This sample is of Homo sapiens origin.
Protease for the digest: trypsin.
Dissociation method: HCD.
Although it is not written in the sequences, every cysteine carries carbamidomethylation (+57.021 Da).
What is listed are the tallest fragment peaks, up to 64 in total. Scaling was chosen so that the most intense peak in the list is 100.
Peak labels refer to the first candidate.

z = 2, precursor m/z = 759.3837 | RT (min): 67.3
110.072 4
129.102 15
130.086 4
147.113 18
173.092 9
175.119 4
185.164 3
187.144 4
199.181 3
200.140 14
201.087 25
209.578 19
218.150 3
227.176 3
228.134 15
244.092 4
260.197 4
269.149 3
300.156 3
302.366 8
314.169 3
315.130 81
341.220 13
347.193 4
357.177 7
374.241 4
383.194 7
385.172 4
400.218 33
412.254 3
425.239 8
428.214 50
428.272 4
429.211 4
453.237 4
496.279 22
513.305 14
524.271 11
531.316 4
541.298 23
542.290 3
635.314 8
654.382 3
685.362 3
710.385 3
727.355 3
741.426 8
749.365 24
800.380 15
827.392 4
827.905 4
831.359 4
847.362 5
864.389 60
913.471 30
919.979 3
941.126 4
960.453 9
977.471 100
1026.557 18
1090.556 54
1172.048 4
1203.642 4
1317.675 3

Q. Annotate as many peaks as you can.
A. 147.113 is y1; 260.197 is y2; 374.241 is y3; 635.314 is y5; 749.365 is y6; 864.389 is y7; 977.471 is y8; 1090.556 is y9; 1203.642 is y10; 1317.675 is y11; 201.087 is b2; 315.130 is b3; 428.214 is b4; 541.298 is b5; 654.382 is b6; 129.102 is y1-H2O; 130.086 is y1-NH3; 685.362 is y6-CH4SO; 847.362 is y7-NH3; 913.471 is y8-CH4SO; 960.453 is y8-NH3; 1026.557 is y9-CH4SO; 524.271 is b5-NH3; 173.092 is a2; 400.218 is a4; 513.305 is a5; 199.181 is int(LL-CO); 200.140 is int(NL-CO); 227.176 is int(LL); 228.134 is int(NL); 244.092 is int(EN); 341.220 is int(NLL); 357.177 is int(ENL)

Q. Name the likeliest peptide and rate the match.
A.
1. AENLLLDNNM(ox)NIK: confident

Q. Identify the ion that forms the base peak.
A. You are looking at y8 at m/z 977.471, which corresponds to the last 8 residues (LDNNMNIK), charge 1+.

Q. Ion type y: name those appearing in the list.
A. y1, y2, y3, y5, y6, y7, y8, y9, y10 and y11.

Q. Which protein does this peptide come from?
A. Serine/threonine-protein kinase SIK2 (SIK2, Q9H0K1), residues 145 to 157.

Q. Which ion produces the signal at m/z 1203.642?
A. The m/z 1203.642 peak is y10, meaning the last 10 residues (LLLDNNMNIK), charge 1+.